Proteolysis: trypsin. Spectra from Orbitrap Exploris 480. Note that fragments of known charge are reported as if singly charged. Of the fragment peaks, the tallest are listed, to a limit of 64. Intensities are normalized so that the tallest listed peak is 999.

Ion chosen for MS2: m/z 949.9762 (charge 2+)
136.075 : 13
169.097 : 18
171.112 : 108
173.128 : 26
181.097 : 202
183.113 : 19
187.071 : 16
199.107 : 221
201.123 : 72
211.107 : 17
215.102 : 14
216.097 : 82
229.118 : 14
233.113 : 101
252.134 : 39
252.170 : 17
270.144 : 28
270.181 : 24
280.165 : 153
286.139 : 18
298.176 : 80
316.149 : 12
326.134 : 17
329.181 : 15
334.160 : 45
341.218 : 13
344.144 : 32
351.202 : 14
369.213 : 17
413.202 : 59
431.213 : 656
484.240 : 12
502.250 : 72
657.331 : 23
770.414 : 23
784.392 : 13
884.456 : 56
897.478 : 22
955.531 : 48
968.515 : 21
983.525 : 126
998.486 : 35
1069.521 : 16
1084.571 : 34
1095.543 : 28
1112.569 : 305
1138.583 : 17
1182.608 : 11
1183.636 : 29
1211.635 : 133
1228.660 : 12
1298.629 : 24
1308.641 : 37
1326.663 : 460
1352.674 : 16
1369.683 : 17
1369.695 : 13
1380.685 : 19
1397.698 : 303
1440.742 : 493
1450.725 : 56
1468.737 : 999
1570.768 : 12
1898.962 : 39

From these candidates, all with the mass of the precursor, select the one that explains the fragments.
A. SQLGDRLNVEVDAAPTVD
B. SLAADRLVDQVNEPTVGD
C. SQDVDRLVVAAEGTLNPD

The answer is A. b and y ions that find a matching peak: 16 for A, 1 for B and 1 for C.

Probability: 99%
Ions assigned:
233.11	y2
334.16	y3
431.21	y4
502.25	y5
1570.77	y15
216.10	b2
329.18	b3
657.33	b6
770.41	b7
884.46	b8
983.53	b9
1112.57	b10
1211.64	b11
1326.66	b12
1397.70	b13
1468.74	b14
215.10	y2-H2O
316.15	y3-H2O
413.20	y4-H2O
484.24	y5-H2O
1095.54	b10-NH3
1308.64	b12-H2O
1380.69	b13-NH3
1450.73	b14-H2O
955.53	a9
1084.57	a10
1183.64	a11
1440.74	a14
169.10	int(AP)
171.11	int(LG)
173.13	int(TV-CO)
181.10	int(PT-H2O)
183.11	int(TV-H2O)
187.07	int(DA)
199.11	int(PT)
201.12	int(TV)
211.11	int(VE-H2O)
229.12	int(VE)
252.13	int(APT-H2O)
270.14	int(APT)
280.17	int(PTV-H2O)
286.14	int(LGD)
298.18	int(PTV)
326.13	int(EVD-H2O)
344.14	int(EVD)
369.21	int(APTV)